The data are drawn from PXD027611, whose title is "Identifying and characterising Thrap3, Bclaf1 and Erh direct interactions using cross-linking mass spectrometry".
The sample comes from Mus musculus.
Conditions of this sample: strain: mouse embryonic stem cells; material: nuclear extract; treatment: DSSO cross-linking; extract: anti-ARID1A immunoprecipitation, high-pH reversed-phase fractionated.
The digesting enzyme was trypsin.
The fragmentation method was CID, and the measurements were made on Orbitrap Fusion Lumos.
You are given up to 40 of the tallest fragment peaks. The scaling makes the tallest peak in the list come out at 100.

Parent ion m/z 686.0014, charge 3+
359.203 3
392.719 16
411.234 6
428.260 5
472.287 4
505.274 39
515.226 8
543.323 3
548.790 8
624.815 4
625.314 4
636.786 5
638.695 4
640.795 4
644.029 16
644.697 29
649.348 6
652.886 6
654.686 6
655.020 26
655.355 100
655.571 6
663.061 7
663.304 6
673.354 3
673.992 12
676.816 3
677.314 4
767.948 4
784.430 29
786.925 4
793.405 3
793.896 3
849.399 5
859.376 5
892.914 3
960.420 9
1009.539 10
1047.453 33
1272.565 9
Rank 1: NPQMPQYTSPQPGSALSPR
Estimated probability: 0.90
PTMs: none
Calculated mass: 2054.9844 Da
Share of listed intensity explained: 37%
Bond coverage: 8 of 18
Source protein: AT-rich interactive domain-containing protein 1A (Arid1a, A2BH40)
Organism: Mus musculus
Observed mass: 2054.982 Da
Residues whose order the peaks leave open: N1-M4, P5-Y7, P10-Q11, P12-S14, S17-R19
Interpreted peaks: 359.203 y3, 392.719 y8++, 472.287 y4, 505.274 y10++, 543.323 y5, 548.790 y11++, 784.430 y8, 793.405 y15++, 859.376 b7, 960.420 b8, 1009.539 y10, 1047.453 b9, 1272.565 b11